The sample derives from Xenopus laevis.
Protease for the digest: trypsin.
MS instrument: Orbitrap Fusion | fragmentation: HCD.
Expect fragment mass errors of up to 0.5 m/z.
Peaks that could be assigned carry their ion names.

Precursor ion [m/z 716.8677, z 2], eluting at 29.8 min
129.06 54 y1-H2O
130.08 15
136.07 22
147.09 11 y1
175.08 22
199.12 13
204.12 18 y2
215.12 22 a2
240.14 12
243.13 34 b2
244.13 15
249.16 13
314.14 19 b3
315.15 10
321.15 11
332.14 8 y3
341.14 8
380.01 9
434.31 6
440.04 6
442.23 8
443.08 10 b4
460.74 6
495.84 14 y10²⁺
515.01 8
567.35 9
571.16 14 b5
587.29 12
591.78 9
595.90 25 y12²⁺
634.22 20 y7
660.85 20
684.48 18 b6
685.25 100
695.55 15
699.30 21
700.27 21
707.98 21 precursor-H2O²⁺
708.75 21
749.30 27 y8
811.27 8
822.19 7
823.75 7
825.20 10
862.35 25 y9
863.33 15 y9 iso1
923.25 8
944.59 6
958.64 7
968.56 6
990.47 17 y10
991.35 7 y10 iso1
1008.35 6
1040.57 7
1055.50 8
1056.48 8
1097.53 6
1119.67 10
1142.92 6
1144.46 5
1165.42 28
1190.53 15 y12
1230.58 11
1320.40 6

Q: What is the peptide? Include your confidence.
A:
#1 LEAEKIDGGSTQGK - confident, 99%

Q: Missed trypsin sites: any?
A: Yes; the enzyme missed 1, after K5.

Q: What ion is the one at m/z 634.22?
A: At m/z 634.22: y7, corresponding to the last 7 residues (GGSTQGK), charge 1+.

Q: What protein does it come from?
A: GTP-binding protein Rheb (rheb.S, A0A1L8FQH6), residues 165 to 178.